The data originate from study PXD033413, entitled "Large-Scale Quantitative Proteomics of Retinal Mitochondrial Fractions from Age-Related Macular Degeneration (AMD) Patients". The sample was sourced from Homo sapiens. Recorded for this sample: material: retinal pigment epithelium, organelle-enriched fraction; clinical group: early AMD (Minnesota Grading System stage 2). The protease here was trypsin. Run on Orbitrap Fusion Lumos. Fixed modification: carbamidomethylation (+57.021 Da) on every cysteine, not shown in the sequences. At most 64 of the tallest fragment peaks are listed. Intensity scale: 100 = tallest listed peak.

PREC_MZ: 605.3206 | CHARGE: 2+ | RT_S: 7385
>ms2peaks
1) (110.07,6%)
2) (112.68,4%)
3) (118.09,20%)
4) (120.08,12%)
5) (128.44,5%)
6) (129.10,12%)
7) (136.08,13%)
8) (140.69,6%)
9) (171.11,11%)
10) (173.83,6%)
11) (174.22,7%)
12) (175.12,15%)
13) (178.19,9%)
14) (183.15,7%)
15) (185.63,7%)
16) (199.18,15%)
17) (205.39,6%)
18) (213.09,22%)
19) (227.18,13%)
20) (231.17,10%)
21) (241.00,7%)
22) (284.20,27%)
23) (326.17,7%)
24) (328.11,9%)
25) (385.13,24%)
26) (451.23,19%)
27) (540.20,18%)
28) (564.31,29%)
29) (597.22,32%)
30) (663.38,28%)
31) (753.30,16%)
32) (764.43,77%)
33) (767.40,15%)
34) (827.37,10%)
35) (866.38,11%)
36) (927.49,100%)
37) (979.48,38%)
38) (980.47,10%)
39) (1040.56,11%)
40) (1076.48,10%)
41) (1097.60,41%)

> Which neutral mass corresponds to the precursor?
Neutral mass = 2 × (m/z − 1.00728) = 1208.627 Da.

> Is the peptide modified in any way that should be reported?
No, nothing to report.

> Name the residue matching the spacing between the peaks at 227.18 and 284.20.
The residue matching the gap of 57.02 is glycine (G), residue mass 57.02.

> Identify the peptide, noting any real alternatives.
ILGVGPDDPDLV
Estimated confidence: confident

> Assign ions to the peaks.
{"118.09": "y1", "199.18": "a2", "227.18": "b2", "231.17": "y2", "284.20": "b3", "767.40": "b8", "827.37": "y8", "979.48": "b10"}

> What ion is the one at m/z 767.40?
m/z 767.40 is labelled b8, which refers to the first 8 residues (ILGVGPDD), charge 1+.